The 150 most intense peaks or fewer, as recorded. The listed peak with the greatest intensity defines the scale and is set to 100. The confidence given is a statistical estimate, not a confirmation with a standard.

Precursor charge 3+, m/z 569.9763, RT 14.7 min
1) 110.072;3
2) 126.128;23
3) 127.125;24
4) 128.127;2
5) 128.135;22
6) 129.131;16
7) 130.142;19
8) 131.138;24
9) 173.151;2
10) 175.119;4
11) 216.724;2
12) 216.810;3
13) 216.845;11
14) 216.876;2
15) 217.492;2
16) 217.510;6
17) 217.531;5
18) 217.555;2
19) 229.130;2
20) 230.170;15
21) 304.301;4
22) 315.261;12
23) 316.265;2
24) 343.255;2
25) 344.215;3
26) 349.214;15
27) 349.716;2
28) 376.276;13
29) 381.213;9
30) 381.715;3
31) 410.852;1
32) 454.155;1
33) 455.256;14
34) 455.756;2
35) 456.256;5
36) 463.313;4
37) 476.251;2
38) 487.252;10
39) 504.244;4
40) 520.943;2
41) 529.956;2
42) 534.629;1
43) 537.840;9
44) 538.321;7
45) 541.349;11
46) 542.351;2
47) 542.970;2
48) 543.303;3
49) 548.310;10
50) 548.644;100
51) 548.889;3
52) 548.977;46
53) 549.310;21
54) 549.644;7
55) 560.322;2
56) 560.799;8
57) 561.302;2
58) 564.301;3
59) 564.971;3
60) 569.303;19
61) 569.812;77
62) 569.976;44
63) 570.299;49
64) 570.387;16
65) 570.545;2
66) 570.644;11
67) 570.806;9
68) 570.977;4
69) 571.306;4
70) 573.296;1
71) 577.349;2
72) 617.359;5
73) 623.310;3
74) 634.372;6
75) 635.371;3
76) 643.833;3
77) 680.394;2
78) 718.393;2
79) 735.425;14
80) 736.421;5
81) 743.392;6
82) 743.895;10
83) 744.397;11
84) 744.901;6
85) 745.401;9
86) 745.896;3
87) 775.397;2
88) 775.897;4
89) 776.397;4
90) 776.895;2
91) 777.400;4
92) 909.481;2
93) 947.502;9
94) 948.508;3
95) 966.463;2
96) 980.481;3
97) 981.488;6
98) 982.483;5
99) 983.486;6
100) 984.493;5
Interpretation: [TMT6plex]-IM[Oxidation]RDPDTGNSK[TMT6plex]
ID confidence: very high
Monoisotopic mass: 1706.9027 Da | Matched intensity: 52% | Bonds covered: 7 of 10 | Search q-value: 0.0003 | Protein match: Splicing factor 3B subunit 4 (Sf3b4, Q6AYL5) | Position in protein: 132-142 | Species: Rattus norvegicus | Precursor neutral mass: 1706.907 Da
Fragment matches: reporter ion = 126.128 | reporter ion = 127.125 | reporter ion = 128.127 | reporter ion = 128.135 | reporter ion = 129.131 | reporter ion = 130.142 | reporter ion = 131.138 | tag ion = 230.170 | a1 = 315.261 | a1 M+1 = 316.265 | b1 = 343.255 | y1 = 376.276 | b4++ = 381.213 | b4++ M+1 = 381.715 | y2 = 463.313 | b6++ = 487.252 | precursor-CH4SO+++ = 548.644 | precursor-CH4SO+++ M+1 = 548.977 | precursor-CH4SO+++ M+2 = 549.310 | precursor-CH4SO+++ M+3 = 549.644 | y3-NH3 = 560.322 | precursor-NH3+++ = 564.301 | precursor+++ = 569.976 | y3 = 577.349 | b9++ = 623.310 | y4 = 634.372 | y4 M+1 = 635.371 | y5-NH3 = 718.393 | y5 = 735.425 | b4-NH3 = 744.397 | b4-NH3 M+1 = 745.401 | y7 = 947.502 | y7 M+1 = 948.508

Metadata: The sample was sourced from Rattus norvegicus. The sample: material: adenohypophysis; multiplexed conditions: negative control and GnRH (gonadorelin) treated. Protease for the digest: trypsin. The mass spectrometer used was Q Exactive HF, with HCD as the fragmentation method.